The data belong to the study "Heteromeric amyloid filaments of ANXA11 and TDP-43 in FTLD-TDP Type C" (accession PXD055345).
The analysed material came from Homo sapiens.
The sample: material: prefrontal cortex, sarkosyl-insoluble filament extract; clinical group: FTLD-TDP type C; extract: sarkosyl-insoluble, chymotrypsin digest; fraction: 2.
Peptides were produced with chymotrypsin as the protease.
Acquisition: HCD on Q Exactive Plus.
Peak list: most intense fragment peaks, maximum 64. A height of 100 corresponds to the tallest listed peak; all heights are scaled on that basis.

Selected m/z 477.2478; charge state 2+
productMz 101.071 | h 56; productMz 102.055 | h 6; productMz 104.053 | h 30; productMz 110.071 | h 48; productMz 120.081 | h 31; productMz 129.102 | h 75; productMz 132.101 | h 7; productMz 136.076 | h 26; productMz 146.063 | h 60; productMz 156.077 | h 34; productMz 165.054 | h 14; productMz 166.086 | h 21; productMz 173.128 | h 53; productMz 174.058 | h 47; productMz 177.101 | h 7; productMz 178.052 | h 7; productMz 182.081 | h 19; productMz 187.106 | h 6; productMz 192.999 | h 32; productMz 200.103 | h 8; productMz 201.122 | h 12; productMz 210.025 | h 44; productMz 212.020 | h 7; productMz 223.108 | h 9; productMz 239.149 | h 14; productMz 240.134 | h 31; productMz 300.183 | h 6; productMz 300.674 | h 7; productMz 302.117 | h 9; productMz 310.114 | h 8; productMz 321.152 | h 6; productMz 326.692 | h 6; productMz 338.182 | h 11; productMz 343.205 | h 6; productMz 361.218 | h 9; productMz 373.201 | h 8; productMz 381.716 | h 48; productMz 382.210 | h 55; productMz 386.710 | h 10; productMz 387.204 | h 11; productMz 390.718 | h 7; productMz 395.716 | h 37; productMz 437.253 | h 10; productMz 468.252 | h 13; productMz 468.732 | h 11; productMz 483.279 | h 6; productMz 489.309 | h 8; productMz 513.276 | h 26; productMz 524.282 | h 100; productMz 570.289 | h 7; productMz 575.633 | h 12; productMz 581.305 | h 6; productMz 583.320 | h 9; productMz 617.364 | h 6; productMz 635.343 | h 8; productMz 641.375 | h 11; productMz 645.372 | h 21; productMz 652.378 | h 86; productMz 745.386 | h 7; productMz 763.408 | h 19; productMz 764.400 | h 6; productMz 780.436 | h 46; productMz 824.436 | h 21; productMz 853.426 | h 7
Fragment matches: y4 (524.282) | y5 (652.378) | a1 (146.063) | immonium Q (101.071) | y6-NH3++ (382.210) | y6-H2O++ (381.716) | b1 (174.058) | y6 (780.436) | immonium M (104.053) | immonium Y (136.076) | y1 (182.081) | y6-NH3 (763.408) | precursor-NH3++ (468.732) | y2 (338.182) | y3 (437.253) | b6++ (386.710) | b2 (302.117) | y6++ (390.718) | int SV (187.106) | y5++ (326.692) | y2-NH3 (321.152)
Putative peptide: [Acetyl]-MQKSVRY
ID confidence: 99%
Other possibilities: none found
Mods: acetylation on the N-terminus | Share of listed intensity explained: 48% | Taxon: Homo sapiens | Precursor neutral mass: 952.481 Da | Order taken from the database: none